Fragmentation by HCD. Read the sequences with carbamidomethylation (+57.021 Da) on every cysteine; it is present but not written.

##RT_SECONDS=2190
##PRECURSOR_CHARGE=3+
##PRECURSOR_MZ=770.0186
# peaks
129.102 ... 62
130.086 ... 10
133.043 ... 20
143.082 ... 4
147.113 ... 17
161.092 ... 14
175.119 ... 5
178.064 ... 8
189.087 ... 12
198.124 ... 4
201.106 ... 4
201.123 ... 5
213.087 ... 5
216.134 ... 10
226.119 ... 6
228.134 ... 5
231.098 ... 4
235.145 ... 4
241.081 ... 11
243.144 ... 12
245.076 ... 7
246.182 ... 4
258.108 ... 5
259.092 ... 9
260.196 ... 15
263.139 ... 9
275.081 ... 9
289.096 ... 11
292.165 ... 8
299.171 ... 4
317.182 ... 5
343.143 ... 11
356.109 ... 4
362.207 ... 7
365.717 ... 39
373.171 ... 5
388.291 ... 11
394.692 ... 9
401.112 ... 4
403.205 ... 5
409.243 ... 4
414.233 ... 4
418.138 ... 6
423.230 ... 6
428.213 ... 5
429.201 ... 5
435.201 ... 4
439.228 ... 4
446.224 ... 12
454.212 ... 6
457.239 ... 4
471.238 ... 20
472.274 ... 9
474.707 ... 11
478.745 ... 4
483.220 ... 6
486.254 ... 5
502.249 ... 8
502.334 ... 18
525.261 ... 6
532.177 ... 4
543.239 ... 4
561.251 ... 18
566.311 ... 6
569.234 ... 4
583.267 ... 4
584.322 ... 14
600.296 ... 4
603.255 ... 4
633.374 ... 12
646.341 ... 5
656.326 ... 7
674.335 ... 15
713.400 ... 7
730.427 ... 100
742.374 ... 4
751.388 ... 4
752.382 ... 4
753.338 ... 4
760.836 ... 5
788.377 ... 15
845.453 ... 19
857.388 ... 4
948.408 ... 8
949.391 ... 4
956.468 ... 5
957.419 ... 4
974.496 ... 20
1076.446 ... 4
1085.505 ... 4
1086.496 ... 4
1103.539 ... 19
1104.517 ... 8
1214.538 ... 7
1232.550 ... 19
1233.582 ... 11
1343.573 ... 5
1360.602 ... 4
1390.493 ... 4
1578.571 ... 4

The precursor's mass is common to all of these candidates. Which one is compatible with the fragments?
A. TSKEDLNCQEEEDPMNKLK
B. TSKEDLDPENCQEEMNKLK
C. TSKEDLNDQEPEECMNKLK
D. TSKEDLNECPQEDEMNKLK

Answer: A
The b and y ions that match come to 22 for A, 10 for B, 13 for C and 14 for D.

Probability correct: 0.99
Assigned peaks: 730.427 -> y6; 129.102 -> y1-18; 365.717 -> y6(2+); 471.238 -> int. PMNK; 133.043 -> immonium C(cam); 974.496 -> y8; 1103.539 -> y9; 845.453 -> y7; 561.251 -> b5; 502.334 -> y4; 147.113 -> y1; 788.377 -> b7; 260.196 -> y2; 674.335 -> b6; 161.092 -> a2; 584.322 -> int. PMNKL; 243.144 -> int. NK; 189.087 -> b2; 633.374 -> y5; 446.224 -> b4; 289.096 -> int. CQ; 241.081 -> int. EE-18; 388.291 -> y3; 343.143 -> int. PMN; 474.707 -> b8(2+); 216.134 -> int. SK; 130.086 -> y1-17; 394.692 -> b7(2+); 275.081 -> int. NC; 259.092 -> int. EE; 948.408 -> b8; 656.326 -> b6-18; 713.400 -> y6-17; 245.076 -> int. ED; 418.138 -> int. CQE; 423.230 -> y7(2+); 646.341 -> a6; 429.201 -> b4-17; 213.087 -> int. DP; 428.213 -> b4-18; 258.108 -> int. QE; 373.171 -> int. KED; 486.254 -> int. KEDL; 317.182 -> b3; 228.134 -> int. LN; 760.836 -> y12(2+); 543.239 -> b5-18; 603.255 -> b10(2+); 198.124 -> int. SK-18; 299.171 -> b3-18; 231.098 -> int. EE-28; 532.177 -> int. NCQE; 478.745 -> y8-18(2+)